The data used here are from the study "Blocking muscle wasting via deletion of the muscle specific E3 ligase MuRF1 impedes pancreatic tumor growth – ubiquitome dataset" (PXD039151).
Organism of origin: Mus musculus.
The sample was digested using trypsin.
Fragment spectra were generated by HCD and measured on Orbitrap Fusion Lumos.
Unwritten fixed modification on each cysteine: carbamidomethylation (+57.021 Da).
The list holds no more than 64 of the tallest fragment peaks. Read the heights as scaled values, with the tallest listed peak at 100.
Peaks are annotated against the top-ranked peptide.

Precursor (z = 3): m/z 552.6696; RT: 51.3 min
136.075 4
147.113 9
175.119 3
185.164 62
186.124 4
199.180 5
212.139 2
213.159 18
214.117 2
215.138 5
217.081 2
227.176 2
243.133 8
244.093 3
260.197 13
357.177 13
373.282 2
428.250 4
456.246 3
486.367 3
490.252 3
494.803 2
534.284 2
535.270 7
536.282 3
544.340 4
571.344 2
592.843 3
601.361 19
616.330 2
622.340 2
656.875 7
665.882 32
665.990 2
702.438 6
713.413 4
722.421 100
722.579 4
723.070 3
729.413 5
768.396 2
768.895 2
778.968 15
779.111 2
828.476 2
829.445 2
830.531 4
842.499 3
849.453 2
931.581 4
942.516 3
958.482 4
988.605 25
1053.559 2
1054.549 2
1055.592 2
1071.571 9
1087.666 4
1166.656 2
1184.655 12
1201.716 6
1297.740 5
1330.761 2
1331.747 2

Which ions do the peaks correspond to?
[(147.113, "y1 +K"), (260.197, "y2 +I"), (373.282, "y3 +I"), (486.367, "y4 +L"), (702.438, "y6 +SE"), (830.531, "y7 +K"), (931.581, "y8 +T"), (988.605, "y9 +G"), (494.803, "y9^2"), (1087.666, "y10 +V"), (544.340, "y10^2"), (1201.716, "y11 +N"), (601.361, "y11^2"), (1330.761, "y12 +E"), (665.882, "y12^2"), (722.421, "y13^2 +I"), (778.968, "y14^2 +I"), (213.159, "b2 +VI"), (592.843, "y11-17^2"), (656.875, "y12-18^2"), (713.413, "y13-18^2"), (185.164, "a2"), (186.124, "NV-28 internal"), (199.180, "II-28 internal"), (214.117, "NV internal"), (215.138, "IE-28 internal"), (217.081, "SE internal"), (227.176, "II internal"), (243.133, "IE internal"), (244.093, "EN internal"), (357.177, "IEN internal"), (456.246, "IENV internal")]

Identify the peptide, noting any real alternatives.
VIIENVGTKSELIIK (very strong, 99%)

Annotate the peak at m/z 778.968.
Ion: y14^2. m/z: 778.968. Corresponds to the last 14 residues (IIENVGTKSELIIK), charge 2+.